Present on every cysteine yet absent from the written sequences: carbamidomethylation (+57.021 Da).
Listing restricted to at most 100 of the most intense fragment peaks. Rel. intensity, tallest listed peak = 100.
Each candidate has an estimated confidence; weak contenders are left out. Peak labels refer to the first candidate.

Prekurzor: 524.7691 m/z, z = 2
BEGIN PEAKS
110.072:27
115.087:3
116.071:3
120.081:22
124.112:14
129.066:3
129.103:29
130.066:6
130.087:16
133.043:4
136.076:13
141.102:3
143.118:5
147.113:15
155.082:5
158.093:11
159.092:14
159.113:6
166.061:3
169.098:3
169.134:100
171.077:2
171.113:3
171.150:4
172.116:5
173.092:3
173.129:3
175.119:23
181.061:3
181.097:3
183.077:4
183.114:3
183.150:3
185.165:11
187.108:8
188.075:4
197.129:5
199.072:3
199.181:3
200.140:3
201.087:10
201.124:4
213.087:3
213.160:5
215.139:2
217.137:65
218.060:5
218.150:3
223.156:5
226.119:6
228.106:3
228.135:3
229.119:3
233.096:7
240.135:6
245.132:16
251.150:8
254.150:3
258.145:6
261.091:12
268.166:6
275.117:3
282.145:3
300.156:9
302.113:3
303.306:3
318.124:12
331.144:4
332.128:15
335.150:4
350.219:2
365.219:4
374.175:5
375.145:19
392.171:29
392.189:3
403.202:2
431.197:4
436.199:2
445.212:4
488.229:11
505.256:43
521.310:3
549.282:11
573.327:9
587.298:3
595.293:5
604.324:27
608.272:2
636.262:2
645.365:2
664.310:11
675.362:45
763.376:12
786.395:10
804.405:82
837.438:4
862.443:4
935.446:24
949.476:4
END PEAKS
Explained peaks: immonium C(cam) (133.043) | int. AV-CO (143.118) | y1-NH3 (158.093) | int. AV (171.113) | int. EA-CO (173.092) | y1 (175.119) | int. EA-H2O (183.077) | int. VL-CO (185.165) | int. EA (201.087) | int. VL (213.160) | a2 (217.137) | int. GC (218.060) | int. ME-CO (233.096) | b2 (245.132) | int. ME (261.091) | int. EAV-H2O (282.145) | int. EAV (300.156) | y2-NH3 (318.124) | int. LGC (331.144) | int. MEA (332.128) | y2 (335.150) | b3 (374.175) | y3-NH3 (375.145) | y3 (392.171) | int. MEAV (431.197) | b4 (445.212) | y4-NH3 (488.229) | y4 (505.256) | y5-NH3 (587.298) | y5 (604.324) | y6 (675.362) | y7-H2O (786.395) | y7 (804.405) | y8 (935.446)
Leading candidate: IMEAVLGCR 99%
PTMs: only the fixed ones; Chemical formula: C43H77N13O13S2; Monoisotopic mass: 1047.5205 Da; Precursor mass error: +3.0 ppm; Share of listed intensity explained: 52%; Measured neutral mass: 1047.524 Da

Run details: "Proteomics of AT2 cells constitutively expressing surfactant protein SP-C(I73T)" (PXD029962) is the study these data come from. The biological material was derived from Mus musculus. Proteomic comparison of isolated lung alveolar type 2 cells from postnatal day 21 mice. Mice carry the surfactant protein C I73T knock-in mutation, with or without AT2-specific Emc3 deletion, and are compared with controls. The aim is to see how Emc3 loss changes the proteome altered by the mutation. Conditions of this sample: strain: C57BL/6J; material: isolated lung alveolar type 2 cells; genotype: Sftpc I73T knock-in (I73T/CreERT). For digestion, trypsin was used. Mass spectrometer Q Exactive HF, fragmentation HCD.